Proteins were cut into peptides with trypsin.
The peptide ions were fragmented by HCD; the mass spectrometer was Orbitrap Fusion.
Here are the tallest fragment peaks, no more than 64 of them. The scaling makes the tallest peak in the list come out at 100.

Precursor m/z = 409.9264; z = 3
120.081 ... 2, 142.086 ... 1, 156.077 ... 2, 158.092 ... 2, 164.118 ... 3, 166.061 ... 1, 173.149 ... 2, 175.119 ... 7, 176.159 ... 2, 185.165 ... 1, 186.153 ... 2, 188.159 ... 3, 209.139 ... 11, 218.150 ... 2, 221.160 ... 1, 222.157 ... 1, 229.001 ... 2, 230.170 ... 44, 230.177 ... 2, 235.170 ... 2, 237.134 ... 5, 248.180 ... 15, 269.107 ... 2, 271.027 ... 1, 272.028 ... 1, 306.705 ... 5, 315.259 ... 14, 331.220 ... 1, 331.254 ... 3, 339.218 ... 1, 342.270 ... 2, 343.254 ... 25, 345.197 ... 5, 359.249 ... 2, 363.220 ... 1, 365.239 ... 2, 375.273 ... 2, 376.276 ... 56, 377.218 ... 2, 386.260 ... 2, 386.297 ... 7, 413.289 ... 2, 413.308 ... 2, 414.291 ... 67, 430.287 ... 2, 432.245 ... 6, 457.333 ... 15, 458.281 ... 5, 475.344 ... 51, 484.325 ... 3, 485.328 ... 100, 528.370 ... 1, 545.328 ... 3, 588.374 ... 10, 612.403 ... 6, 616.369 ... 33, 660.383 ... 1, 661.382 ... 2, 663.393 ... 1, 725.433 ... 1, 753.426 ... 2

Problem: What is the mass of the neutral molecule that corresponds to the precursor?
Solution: 1226.757 Da; that is (m/z − 1.00728) times 3.

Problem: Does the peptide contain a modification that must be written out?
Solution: Yes, list a TMT 6/10/11-plex tag on the N-terminus and a TMT 6/10/11-plex tag on K7.

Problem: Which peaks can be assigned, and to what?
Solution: 209.139 is internal HV-CO | 230.170 is intact tag | 237.134 is internal HV | 269.107 is internal MH | 306.705 is y3^2+ | 315.259 is a1 | 343.254 is b1 | 359.249 is y1-NH3 | 376.276 is y1 | 377.218 is b5^2+ | 386.297 is a2 | 414.291 is b2 | 457.333 is a3 | 475.344 is y2 | 485.328 is b3 | 588.374 is a4 | 612.403 is y3 | 616.369 is b4 | 725.433 is y4-H2O | 753.426 is b5

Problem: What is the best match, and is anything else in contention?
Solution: [TMT6plex]-IAAMHVK[TMT6plex] 0.99

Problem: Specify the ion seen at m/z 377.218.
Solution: That peak, m/z 377.218, is b5^2+: the first 5 residues (IAAMH), charge 2+.

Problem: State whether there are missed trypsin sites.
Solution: No missed sites.